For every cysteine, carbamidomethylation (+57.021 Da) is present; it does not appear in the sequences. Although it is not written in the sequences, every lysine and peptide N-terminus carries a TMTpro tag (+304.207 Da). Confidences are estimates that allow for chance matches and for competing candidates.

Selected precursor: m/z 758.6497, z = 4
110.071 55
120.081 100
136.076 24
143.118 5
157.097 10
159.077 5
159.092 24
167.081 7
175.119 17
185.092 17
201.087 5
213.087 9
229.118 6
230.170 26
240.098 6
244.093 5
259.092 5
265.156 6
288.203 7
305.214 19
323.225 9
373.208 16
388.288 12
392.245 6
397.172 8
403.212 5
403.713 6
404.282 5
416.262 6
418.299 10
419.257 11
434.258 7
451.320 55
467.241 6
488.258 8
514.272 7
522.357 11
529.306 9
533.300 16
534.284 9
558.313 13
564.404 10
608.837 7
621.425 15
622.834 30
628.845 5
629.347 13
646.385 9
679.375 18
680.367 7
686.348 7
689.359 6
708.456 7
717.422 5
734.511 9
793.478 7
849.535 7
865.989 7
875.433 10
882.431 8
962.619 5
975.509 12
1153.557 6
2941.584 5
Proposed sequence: NNFSDTGNFGFGIQEHIDLGIK 99%
PTMs: only the fixed ones
Explained intensity: 41%
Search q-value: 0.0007
Protein's organism: Homo sapiens
Measured neutral mass: 3030.570 Da
Order not shown by the fragments: S4-D5, T6-F9, G10-H16
Assigned peaks: [(120.081, "imm(F)"), (451.320, "y1"), (110.071, "imm(H)"), (305.214, "whole tag"), (533.300, "b2"), (621.425, "y3"), (419.257, "b1"), (564.404, "y2"), (734.511, "y4"), (882.431, "b5"), (849.535, "y5"), (865.989, "y13++"), (680.367, "b3"), (416.262, "y5-H2O++"), (962.619, "y6")]
Probable second peptide in the scan: NVQAEEMVEFSSGLK, charge 3, m/z 759.41; its peaks: b3 646.385, y4 708.456, b4 717.422, b6 975.509

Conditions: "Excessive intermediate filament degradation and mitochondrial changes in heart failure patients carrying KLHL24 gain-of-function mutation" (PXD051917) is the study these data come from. This one is from Homo sapiens. Peptides were generated by digestion with trypsin. Fragmentation: HCD; instrument: Orbitrap Exploris 480.